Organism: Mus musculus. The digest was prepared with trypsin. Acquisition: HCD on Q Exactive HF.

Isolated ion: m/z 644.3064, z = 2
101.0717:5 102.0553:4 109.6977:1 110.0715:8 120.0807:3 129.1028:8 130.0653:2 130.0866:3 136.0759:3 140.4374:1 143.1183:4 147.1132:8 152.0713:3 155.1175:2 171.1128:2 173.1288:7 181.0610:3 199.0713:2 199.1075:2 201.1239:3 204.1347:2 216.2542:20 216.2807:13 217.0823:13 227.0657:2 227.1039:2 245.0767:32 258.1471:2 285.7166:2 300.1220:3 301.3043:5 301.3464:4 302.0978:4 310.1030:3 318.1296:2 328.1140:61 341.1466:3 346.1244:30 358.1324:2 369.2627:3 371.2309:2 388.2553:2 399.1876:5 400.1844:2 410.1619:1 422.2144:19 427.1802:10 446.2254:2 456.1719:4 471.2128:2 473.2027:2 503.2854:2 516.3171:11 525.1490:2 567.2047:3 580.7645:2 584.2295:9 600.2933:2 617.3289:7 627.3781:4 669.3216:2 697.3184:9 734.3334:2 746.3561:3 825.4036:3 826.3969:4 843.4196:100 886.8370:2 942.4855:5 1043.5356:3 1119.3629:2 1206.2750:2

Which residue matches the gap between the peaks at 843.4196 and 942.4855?
Between the peaks lies a gap of 99.0659, matching valine (V), for which the residue mass is 99.0684.

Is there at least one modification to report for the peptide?
Modifications to report: none.

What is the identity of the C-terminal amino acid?
K (lysine).

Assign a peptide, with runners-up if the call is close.
DETVPENDQIK
Estimated confidence: 99%

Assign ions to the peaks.
843.4196 = y7; 328.1140 = b3-H2O; 245.0767 = b2; 346.1244 = b3; 422.2144 = y7^2; 217.0823 = a2; 427.1802 = b4-H2O; 697.3184 = int PENDQI; 584.2295 = int PENDQ; 129.1028 = y1-H2O; 147.1132 = y1; 617.3289 = y5; 173.1288 = int TV-CO; 942.4855 = y8; 101.0717 = immonium Q; 826.3969 = y7-NH3; 456.1719 = int PEND; 102.0553 = immonium E; 201.1239 = int TV; 341.1466 = int PEN; 130.0866 = y1-NH3; 1043.5356 = y9; 825.4036 = y7-H2O; 388.2553 = y3; 318.1296 = a3; 227.0657 = b2-H2O; 600.2933 = y5-NH3; 503.2854 = y4; 199.1075 = int PE-CO; 227.1039 = int PE; 371.2309 = y3-NH3

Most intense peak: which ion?
You are looking at y7 at m/z 843.4196, which corresponds to the last 7 residues (PENDQIK), charge 1+.

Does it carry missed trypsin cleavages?
Zero missed sites.

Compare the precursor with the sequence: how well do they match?
Using the theoretical m/z of 644.3068, one obtains an error of -0.6 ppm.